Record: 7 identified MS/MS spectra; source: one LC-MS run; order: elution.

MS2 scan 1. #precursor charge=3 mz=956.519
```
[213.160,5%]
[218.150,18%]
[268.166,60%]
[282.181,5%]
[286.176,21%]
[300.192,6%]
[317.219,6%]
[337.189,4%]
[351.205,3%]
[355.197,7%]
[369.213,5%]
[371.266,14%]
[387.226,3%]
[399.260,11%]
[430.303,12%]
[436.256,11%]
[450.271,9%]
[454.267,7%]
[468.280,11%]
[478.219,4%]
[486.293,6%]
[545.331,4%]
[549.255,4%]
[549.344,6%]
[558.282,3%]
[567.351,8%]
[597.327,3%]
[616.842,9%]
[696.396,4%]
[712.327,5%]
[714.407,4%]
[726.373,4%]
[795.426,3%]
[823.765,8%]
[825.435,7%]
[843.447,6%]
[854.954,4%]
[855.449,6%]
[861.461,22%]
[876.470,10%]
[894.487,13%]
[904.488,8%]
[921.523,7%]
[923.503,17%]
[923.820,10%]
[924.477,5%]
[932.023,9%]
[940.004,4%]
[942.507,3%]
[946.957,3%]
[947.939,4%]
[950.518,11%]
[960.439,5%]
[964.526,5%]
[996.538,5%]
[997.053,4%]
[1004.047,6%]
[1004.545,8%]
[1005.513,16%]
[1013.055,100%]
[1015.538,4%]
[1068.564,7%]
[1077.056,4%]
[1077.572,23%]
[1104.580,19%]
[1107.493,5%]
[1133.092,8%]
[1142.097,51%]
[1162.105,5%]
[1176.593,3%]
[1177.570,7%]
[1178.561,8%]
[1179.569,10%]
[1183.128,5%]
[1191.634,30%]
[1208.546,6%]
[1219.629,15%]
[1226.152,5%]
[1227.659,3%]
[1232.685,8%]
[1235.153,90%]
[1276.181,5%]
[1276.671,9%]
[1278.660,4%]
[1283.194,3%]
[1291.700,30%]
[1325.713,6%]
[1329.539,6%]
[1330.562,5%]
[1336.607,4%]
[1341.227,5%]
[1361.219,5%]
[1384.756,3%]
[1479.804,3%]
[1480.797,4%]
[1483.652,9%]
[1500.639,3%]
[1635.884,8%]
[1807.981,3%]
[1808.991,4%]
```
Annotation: 218.150: y2, 317.219: y3, 430.303: y4, 545.331: y5, 876.470: y8, 1005.513: y9, 1104.580: y10, 1232.685: y11, 616.842: y11++, 964.526: y18++, 1013.055: y19++, 1077.572: y20++, 1142.097: y21++, 1191.634: y22++, 1235.153: y23++, 1291.700: y24++, 861.461: y24+++, 1341.227: y25++, 894.487: y25+++, 1384.756: y26++, 286.176: b3, 399.260: b4, 486.293: b5, 714.407: b7, 843.447: b8, 1635.884: b16, 932.023: b18++, 996.538: b19++, 1162.105: b22++, 1219.629: b23++, 1276.181: b24++, 1325.713: b25++, 1361.219: b26++, 300.192: y3-NH3, 1004.047: y19-H2O++, 1004.545: y19-NH3++, 1068.564: y20-H2O++, 1133.092: y21-H2O++, 1183.128: y22-NH3++, 1226.152: y23-H2O++, 268.166: b3-H2O, 468.280: b5-H2O, 567.351: b6-H2O, 696.396: b7-H2O, 825.435: b8-H2O, 923.503: b18-NH3++, 371.266: a4, 950.518: prec-H2O+++, 213.160: internal-VI, 387.226: internal-SVIS
Candidates:
1) VSVISVEEPPQRSAGVKVETTEDLVAK | 99%
Backbone bonds with an ion: 18 of 26; Residues the ladder does not order: P10-V16, T20-E22
Probably co-isolated: AGSNVM(ox)QTFTFYASEDK [z=2] - 478.219: y4, 549.255: y5, 960.439: y8, 1208.546: y10, 1336.607: y11, 1483.652: y12

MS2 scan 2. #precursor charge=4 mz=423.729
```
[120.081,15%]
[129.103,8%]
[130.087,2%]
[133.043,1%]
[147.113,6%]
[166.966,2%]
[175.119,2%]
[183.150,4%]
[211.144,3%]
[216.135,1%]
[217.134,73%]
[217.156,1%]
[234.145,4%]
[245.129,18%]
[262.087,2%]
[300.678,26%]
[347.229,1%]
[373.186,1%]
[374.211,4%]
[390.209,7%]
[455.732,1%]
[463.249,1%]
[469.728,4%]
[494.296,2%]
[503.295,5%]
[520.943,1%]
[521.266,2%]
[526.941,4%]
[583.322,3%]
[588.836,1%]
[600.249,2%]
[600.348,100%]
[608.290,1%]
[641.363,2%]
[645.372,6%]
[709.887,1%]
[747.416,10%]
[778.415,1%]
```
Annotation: 147.113: y1, 234.145: y2, 347.229: y3, 494.296: y4, 641.363: y5, 778.415: y6, 588.836: y9++, 645.372: y10++, 709.887: y11++, 526.941: y12+++, 129.103: y1-H2O, 130.087: y1-NH3, 216.135: y2-H2O, 120.081: imm. F, 133.043: imm. C(cam)
Candidates:
1) LC(cam)EIERIHFFLSK | 90%
Backbone bonds with an ion: 10 of 12; Residues the ladder does not order: E5-I7

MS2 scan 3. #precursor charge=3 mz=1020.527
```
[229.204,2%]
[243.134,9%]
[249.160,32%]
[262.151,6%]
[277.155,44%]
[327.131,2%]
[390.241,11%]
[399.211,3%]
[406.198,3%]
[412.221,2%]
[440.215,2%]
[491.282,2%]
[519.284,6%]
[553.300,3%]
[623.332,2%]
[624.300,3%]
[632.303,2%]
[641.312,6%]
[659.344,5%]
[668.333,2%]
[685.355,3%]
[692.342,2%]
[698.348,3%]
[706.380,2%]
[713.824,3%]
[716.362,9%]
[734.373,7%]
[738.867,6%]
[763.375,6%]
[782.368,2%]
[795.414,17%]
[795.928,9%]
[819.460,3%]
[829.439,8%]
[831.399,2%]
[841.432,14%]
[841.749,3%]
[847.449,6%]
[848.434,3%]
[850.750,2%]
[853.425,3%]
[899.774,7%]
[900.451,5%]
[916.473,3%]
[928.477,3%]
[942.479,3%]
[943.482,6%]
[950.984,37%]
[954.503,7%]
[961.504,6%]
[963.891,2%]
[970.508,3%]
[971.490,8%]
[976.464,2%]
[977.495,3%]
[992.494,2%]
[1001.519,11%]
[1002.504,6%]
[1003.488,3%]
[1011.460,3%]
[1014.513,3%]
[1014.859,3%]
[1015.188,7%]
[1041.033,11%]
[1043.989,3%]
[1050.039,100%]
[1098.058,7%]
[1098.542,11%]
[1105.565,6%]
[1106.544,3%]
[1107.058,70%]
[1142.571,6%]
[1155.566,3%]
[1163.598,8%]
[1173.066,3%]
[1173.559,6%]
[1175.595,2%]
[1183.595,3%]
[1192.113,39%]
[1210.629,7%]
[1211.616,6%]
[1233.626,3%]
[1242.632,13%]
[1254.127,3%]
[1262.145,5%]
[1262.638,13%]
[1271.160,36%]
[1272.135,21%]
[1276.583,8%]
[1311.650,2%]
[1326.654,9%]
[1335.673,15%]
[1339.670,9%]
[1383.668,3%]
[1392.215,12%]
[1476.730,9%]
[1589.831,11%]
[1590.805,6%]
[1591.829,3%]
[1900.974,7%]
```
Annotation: 262.151: y2, 399.211: y3, 641.312: y5, 841.432: y7, 954.503: y8, 1210.629: y10, 1339.670: y11, 1476.730: y12, 738.867: y12++, 1589.831: y13, 795.414: y13++, 1900.974: y16, 950.984: y16++, 1001.519: y17++, 1050.039: y18++, 1107.058: y19++, 1163.598: y20++, 1192.113: y21++, 1242.632: y22++, 1271.160: y23++, 1335.673: y24++, 1392.215: y25++, 928.477: y25+++, 277.155: b2, 390.241: b3, 519.284: b4, 734.373: b7, 847.449: b8, 961.504: b9, 942.479: y16-NH3++, 992.494: y17-H2O++, 1041.033: y18-H2O++, 1098.058: y19-H2O++, 1098.542: y19-NH3++, 1183.595: y21-NH3++, 1233.626: y22-H2O++, 1262.145: y23-H2O++, 1262.638: y23-NH3++, 1326.654: y24-H2O++, 659.344: b6-H2O, 716.362: b7-H2O, 829.439: b8-H2O, 943.482: b9-H2O, 1142.571: b11-NH3, 916.473: b17-H2O++, 249.160: a2, 706.380: a7, 819.460: a8, 1014.513: prec-H2O+++, 1014.859: prec-NH3+++, 243.134: internal-LE, 406.198: internal-YLE, 1015.188: prec-NH3+++ M+1
Candidates:
1) LYLEGTGINPTPVDLHEQQLSLNQHSR | 99%
Backbone bonds with an ion: 19 of 26; Residues the ladder does not order: L1-Y2, P12-D14, S21-L22, N23-Q24, S26-R27

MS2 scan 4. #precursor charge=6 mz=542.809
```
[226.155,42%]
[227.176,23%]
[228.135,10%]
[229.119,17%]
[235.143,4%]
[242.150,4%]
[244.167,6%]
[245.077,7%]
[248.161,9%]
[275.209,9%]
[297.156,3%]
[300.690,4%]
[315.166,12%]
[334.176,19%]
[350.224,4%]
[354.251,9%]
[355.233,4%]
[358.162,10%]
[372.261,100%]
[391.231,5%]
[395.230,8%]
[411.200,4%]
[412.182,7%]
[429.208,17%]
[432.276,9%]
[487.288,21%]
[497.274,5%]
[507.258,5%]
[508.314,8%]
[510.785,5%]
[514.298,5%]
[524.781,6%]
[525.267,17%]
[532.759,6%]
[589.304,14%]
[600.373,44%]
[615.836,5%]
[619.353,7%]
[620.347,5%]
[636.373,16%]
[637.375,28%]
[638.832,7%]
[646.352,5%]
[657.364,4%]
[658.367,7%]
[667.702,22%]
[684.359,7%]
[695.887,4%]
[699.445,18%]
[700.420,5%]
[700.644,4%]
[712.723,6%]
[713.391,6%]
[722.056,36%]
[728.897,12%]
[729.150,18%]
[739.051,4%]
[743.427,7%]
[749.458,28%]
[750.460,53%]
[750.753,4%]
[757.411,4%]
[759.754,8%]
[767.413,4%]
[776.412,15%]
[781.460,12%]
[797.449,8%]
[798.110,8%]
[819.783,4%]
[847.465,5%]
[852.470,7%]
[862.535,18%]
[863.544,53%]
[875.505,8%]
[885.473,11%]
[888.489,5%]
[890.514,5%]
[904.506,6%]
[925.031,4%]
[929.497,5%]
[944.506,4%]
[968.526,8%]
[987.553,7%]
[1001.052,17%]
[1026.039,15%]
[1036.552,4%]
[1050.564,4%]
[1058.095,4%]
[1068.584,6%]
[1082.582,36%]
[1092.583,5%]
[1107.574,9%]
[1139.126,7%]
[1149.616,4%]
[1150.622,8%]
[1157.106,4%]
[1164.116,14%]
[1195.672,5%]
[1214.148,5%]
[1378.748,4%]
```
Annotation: 275.209: y2, 372.261: y3, 487.288: y4, 600.373: y5, 300.690: y5++, 699.445: y6, 350.224: y6++, 875.505: y15++, 925.031: y16++, 1058.095: y18++, 852.470: y22+++, 227.176: b2, 1195.672: b21++, 797.449: b21+++, 354.251: y3-H2O, 355.233: y3-NH3, 235.143: y4-H2O++, 358.162: internal-LDE
Candidates:
1) IILDELVQRGHEVTVLRPSAYYVLDPKK | 90%
Backbone bonds with an ion: 11 of 27; Residues the ladder does not order: L3-L6, V7-G10, H11-E12, T14-Y21

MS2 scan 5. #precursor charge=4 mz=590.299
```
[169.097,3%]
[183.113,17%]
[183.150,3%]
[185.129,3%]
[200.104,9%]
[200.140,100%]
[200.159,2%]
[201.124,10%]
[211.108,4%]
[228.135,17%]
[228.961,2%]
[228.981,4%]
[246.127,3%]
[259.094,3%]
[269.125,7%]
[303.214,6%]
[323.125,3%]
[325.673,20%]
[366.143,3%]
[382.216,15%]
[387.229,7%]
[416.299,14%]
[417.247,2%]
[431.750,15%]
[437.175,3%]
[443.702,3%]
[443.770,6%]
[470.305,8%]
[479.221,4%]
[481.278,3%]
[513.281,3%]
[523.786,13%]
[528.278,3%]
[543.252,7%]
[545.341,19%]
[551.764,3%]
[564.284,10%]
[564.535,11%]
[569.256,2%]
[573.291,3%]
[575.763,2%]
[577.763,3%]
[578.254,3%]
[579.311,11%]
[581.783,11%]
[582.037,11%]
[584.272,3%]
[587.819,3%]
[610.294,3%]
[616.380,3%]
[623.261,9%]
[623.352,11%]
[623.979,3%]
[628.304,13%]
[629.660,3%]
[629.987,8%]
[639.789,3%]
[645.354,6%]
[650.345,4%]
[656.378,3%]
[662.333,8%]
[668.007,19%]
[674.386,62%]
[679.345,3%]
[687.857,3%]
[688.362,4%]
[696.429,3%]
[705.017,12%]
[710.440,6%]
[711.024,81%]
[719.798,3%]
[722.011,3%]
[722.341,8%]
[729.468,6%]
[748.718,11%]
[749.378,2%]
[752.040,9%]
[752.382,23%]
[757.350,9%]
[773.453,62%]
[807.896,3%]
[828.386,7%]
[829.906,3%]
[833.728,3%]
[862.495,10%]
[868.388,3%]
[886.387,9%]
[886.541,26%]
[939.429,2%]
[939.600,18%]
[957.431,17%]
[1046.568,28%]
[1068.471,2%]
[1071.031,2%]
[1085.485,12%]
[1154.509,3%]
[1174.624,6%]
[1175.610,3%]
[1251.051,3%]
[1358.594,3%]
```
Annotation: 303.214: y2, 416.299: y3, 545.341: y4, 674.386: y5, 773.453: y6, 387.229: y6++, 886.541: y7, 443.770: y7++, 1046.568: y8, 523.786: y8++, 1174.624: y9, 587.819: y9++, 687.857: y11++, 752.382: y12++, 629.660: y15+++, 668.007: y16+++, 711.024: y17+++, 748.718: y18+++, 228.135: b2, 628.304: b5, 656.378: y5-H2O, 579.311: y9-NH3++, 679.345: y11-NH3++, 807.896: y13-NH3++, 211.108: b2-NH3, 610.294: b5-H2O, 584.272: b10-NH3++, 200.140: a2, 200.104: internal-AQ, 259.094: internal-EE, 513.281: internal-RVQE, 528.278: internal-EELR, 688.362: y11++ M+1
Candidates:
1) NIEDRVQEEAQC(cam)LVEELRK | 99%
Backbone bonds with an ion: 15 of 18; Residues the ladder does not order: V6-Q7, E9-A10, R18-K19

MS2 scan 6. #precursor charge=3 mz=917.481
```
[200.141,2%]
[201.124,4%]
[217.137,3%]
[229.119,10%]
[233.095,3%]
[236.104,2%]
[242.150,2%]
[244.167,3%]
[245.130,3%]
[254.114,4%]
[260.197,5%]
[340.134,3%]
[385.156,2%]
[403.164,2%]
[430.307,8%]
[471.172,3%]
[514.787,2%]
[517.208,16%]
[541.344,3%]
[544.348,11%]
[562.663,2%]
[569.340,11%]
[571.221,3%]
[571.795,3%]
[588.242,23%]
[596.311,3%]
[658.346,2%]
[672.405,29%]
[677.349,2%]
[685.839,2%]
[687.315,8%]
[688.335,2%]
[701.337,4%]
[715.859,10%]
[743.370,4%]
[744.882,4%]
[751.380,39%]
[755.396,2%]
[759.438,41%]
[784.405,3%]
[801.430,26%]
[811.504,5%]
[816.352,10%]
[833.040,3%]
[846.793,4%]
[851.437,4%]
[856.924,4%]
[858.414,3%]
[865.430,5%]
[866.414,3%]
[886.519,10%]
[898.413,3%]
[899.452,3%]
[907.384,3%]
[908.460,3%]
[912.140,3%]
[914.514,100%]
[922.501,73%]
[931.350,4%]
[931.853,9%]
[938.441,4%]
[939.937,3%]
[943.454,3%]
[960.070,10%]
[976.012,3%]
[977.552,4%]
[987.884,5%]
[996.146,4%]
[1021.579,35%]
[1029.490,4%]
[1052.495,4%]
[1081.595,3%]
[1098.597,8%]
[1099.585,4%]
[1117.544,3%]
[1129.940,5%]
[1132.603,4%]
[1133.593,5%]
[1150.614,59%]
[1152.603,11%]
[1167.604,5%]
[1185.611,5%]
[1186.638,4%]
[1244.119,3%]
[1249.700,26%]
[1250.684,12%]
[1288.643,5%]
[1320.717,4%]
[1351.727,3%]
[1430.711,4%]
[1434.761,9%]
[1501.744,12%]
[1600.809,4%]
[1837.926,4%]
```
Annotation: 260.197: y2, 430.307: y4, 544.348: y5, 672.405: y7, 759.438: y8, 922.501: y9, 1021.579: y10, 1150.614: y11, 1320.717: y13, 1434.761: y14, 569.340: b5, 801.430: b7, 914.514: b8, 1098.597: b10, 1430.711: b13, 715.859: b13++, 1501.744: b14, 751.380: b14++, 1600.809: b15, 865.430: b16++, 1132.603: y11-H2O, 1133.593: y11-NH3, 784.405: b7-NH3, 1167.604: b11-H2O, 856.924: b16-NH3++, 541.344: a5, 886.519: a8, 201.124: internal-VE-CO, 217.137: internal-ML-CO, 229.119: internal-VE, 233.095: internal-TM, 245.130: internal-ML, 403.164: internal-PSSM, 517.208: internal-PSSMN, 588.242: internal-PSSMNA
Candidates:
1) ADRIITMLPSSMNAVEVYSGANGILK | 99%
Backbone bonds with an ion: 15 of 25; Residues the ladder does not order: A1-I5, T6-M7, P9-S10, S11-M12, G20-A21, G23-I24, L25-K26

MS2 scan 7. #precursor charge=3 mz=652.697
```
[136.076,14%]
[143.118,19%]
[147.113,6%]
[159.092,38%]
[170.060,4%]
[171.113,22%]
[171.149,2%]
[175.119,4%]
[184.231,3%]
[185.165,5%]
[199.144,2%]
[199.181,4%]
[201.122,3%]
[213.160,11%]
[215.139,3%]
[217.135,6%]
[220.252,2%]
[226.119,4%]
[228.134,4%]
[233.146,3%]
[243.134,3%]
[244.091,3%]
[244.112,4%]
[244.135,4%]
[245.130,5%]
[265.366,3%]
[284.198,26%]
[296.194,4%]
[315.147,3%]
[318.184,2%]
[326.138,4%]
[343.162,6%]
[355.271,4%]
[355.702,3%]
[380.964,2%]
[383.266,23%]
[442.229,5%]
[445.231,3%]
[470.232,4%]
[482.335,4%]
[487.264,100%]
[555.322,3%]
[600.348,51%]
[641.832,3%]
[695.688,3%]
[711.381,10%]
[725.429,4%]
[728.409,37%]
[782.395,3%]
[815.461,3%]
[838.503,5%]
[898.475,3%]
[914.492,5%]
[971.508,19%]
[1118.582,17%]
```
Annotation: 175.119: y1, 487.264: y4, 244.135: y4++, 600.348: y5, 728.409: y6, 914.492: y7, 971.508: y8, 1118.582: y9, 171.113: b2, 284.198: b3, 383.266: b4, 482.335: b5, 725.429: b7, 838.503: b8, 470.232: y4-NH3, 711.381: y6-NH3, 355.702: y6-H2O++, 143.118: a2, 355.271: a4, 171.149: internal-VV-CO, 185.165: internal-VI-CO, 199.144: internal-VV, 213.160: internal-VI, 228.134: internal-VQ, 315.147: internal-WQ, 318.184: internal-IFG, 343.162: internal-VQD, 442.229: internal-VVQD, 159.092: imm. W
Candidates:
1) AVIVVQDIFGWQLPNTR | 99%
Backbone bonds with an ion: 12 of 16; Residues the ladder does not order: A1-V2, Q6-D7, P14-T16

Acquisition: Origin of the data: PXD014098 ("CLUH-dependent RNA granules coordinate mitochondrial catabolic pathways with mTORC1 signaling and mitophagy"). The sample was obtained from Mus musculus. Digestion of the proteins employed trypsin. Measured on Q Exactive (HCD).